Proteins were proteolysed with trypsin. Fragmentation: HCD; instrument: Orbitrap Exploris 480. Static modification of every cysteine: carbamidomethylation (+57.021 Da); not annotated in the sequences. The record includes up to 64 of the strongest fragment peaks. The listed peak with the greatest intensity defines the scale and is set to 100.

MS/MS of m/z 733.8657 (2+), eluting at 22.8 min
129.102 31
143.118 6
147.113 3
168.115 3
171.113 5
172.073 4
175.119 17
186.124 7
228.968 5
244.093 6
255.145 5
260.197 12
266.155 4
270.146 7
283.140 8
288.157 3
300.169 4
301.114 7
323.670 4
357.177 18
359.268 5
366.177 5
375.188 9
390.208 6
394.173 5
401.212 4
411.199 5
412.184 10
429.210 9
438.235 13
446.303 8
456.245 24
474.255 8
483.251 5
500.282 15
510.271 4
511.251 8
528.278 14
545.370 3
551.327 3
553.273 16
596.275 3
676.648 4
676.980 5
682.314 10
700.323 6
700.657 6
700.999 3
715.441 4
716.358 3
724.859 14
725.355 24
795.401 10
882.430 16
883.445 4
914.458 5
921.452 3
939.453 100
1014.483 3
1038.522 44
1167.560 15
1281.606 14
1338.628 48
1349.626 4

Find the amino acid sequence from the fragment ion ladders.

Precursor neutral mass is 1465.717 Da (m/z 733.8657, charge state 2+).

y series, C-terminal residue first, counted from water plus a proton (19.018):
y1 175.119: +156.101 = R
y3 390.208: +215.089 = maybe N + T, or Q + S; order not shown
y4 553.273: +163.065 = Y
y5 682.314: +129.041 = E
y6 795.401: +113.087 = L/I
y7 882.430: +87.029 = S
y8 939.453: +57.023 = G
y9 1038.522: +99.069 = V
y10 1167.560: +129.038 = E
y11 1281.606: +114.046 = N
y12 1338.628: +57.022 = G
Intact peptide (MH+) less the final y ion: 128.10 = K

For the b series, read from the N-terminus and start from a proton (1.007):
b2 186.124: +185.117 = maybe G + K; order not shown
b3 300.169: +114.045 = N
b4 429.210: +129.041 = E
b5 528.278: +99.068 = V
b(n) 914.458: +386.180 = a gap that this step does not resolve

Reading, N- to C-terminus: KGNEVGSLEY[gap 215.089]R (unresolved stretches are given as masses). Each L may be isoleucine.

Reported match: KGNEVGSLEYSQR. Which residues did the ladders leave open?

- SQ: calculated 215.091, observed 215.089
Whole peptide: calculated 1465.716 Da, measured 1465.717.

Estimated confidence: secure, 99%
Ions assigned:
m/z 175.119: y1
m/z 390.208: y3
m/z 553.273: y4
m/z 682.314: y5
m/z 795.401: y6
m/z 882.430: y7
m/z 939.453: y8
m/z 1038.522: y9
m/z 1167.560: y10
m/z 1281.606: y11
m/z 1338.628: y12
m/z 186.124: b2
m/z 300.169: b3
m/z 429.210: b4
m/z 528.278: b5
m/z 914.458: b9
m/z 168.115: b2-H2O
m/z 283.140: b3-NH3
m/z 411.199: b4-H2O
m/z 412.184: b4-NH3
m/z 510.271: b5-H2O
m/z 511.251: b5-NH3
m/z 401.212: a4
m/z 500.282: a5
m/z 724.859: p-H2O²⁺
m/z 725.355: p-NH3²⁺
m/z 172.073: internal-GN
m/z 244.093: internal-NE
m/z 301.114: internal-GNE